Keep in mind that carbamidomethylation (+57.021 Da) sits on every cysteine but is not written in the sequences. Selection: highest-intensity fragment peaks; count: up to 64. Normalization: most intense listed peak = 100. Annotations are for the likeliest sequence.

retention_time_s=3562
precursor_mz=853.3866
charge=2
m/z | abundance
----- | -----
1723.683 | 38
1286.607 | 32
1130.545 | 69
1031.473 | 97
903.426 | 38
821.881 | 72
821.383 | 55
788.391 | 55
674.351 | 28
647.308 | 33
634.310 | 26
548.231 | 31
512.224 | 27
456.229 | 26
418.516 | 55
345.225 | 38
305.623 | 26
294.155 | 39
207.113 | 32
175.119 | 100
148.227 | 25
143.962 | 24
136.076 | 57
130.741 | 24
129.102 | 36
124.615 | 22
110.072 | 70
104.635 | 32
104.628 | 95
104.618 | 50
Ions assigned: 175.119: y(1) | 1031.473: y(9) | 821.881: prec-CH4SO^2+ 13C | 110.072: immonium H | 1130.545: y(10) | 136.076: immonium Y | 788.391: y(7) | 821.383: prec-CH4SO^2+ | 294.155: int GHV | 903.426: y(8) | 345.225: y(3) | 207.113: a(2) | 674.351: y(6) | 512.224: b(5)-CH4SO | 634.310: y(11)^2+
Ranking: {"AYM[Oxidation]GHVQDNAEEAVR": "secure"}
Modified residues: oxidation on M3
Molecular formula: C70H108N22O26S
Error: +3.6 ppm
Matched intensity: 59%
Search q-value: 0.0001
Source protein: Hydantoinase B/oxoprolinase (L490_2794, A0ABR4RJK1)
Protein positions: 901-915
Residues whose order the peaks leave open: A1-G4, A10-E12, A13-V14

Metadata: The specimen is from Bordetella bronchiseptica. The study examines how Bordetella species cope with copper excess. Bacteria grown in Stainer-Scholte medium with or without 2 mM CuSO4 were analysed by shotgun proteomics of soluble and insoluble fractions to find copper-induced proteins. Conditions of this sample: material: cells; medium: Stainer-Scholte medium. Digestion: trypsin. What were the spectra measured on? Q Exactive.